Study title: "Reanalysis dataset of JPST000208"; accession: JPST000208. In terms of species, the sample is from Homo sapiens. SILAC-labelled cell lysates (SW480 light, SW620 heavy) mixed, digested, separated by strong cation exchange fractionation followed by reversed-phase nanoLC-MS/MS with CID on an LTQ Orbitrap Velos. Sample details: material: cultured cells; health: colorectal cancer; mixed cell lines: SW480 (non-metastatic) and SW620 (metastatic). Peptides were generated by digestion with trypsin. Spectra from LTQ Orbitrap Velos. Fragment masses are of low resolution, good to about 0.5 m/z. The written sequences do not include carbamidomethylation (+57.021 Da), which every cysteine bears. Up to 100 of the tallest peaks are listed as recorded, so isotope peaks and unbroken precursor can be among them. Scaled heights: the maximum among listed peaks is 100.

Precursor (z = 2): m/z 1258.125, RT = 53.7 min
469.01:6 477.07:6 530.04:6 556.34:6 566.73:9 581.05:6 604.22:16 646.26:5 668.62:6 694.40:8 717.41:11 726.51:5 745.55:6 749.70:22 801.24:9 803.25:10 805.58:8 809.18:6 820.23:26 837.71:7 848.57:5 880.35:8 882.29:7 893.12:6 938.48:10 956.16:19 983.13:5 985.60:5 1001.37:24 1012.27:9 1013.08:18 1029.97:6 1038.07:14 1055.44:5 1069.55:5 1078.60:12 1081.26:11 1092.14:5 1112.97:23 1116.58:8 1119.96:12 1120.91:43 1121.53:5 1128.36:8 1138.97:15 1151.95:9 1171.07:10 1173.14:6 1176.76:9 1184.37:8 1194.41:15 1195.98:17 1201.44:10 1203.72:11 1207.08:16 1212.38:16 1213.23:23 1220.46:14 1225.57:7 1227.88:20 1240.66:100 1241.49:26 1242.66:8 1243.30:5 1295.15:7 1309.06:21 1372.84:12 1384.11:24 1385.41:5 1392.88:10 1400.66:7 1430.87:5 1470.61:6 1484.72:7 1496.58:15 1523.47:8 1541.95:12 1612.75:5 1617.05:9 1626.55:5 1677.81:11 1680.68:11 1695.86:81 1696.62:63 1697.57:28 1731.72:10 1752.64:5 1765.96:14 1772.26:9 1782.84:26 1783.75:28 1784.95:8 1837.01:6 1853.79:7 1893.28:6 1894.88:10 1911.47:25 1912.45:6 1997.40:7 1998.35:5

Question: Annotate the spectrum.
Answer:
1001.37,y8
1242.66,y10
1484.72,y12
1695.86,y14
848.57,y14^2
1782.84,y15
1853.79,y16
956.16,y17^2
1120.91,y20^2
820.23,b8
726.51,y6-H2O
1225.57,y10-NH3
1677.81,y14-H2O
1837.01,y16-NH3
803.25,b8-NH3
1496.58,b14-H2O
1783.75,y15+i

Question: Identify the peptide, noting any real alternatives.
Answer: NCGCLGASPNLEQLQEENLKLK (99%)

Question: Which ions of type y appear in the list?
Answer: y8, y10, y12, y14, y15, y16, y17 and y20.

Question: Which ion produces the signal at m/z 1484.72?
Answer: You are looking at y12 at m/z 1484.72, which corresponds to the last 12 residues (LEQLQEENLKLK), charge 1+.